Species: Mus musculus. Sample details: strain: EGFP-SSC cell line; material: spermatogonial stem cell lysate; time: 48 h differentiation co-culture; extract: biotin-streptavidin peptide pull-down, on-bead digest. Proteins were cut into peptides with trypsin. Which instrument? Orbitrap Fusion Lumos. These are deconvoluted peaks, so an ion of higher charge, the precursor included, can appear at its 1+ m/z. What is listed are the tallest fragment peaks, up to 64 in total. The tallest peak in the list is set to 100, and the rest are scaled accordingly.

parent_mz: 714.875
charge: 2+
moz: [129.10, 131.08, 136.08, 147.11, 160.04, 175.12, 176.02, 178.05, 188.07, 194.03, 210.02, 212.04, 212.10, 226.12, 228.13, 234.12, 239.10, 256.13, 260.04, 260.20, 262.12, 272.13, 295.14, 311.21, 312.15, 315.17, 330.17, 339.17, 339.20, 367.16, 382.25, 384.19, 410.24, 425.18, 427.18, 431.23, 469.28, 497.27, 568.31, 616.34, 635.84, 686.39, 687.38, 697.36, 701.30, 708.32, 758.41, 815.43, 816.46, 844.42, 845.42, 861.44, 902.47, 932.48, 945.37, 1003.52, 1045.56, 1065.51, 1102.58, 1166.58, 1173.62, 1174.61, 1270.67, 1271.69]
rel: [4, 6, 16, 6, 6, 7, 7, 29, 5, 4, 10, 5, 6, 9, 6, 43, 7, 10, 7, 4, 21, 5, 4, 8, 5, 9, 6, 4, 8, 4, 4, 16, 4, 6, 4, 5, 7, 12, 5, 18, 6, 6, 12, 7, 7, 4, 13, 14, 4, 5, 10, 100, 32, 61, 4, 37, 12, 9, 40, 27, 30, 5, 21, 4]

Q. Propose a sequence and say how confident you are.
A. [+57.0215]-TPAGLAPTNLSSSR - highly likely

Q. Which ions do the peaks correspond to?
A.
- 175.12: y(1)
- 861.44: y(8)
- 431.23: y(8)^2+
- 932.48: y(9)
- 1045.56: y(10)
- 1102.58: y(11)
- 1173.62: y(12)
- 1270.67: y(13)
- 635.84: y(13)^2+
- 256.13: b(2)
- 384.19: b(4)
- 497.27: b(5)
- 568.31: b(6)
- 844.42: y(8)-NH3
- 131.08: a(1)
- 228.13: a(2)
- 469.28: a(5)
- 226.12: int PAG
- 339.20: int PAGL
- 410.24: int PAGLA

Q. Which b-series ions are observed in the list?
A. b2, b4, b5 and b6.

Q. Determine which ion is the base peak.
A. It is y(8) at m/z 861.44: the last 8 residues (PTNLSSSR), charge 1+.

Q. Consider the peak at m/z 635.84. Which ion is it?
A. m/z 635.84 represents y(13)^2+, namely the last 13 residues (PAGLAPTNLSSSR), charge 2+.

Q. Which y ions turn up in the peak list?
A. y1, y8, y9, y10, y11, y12 and y13.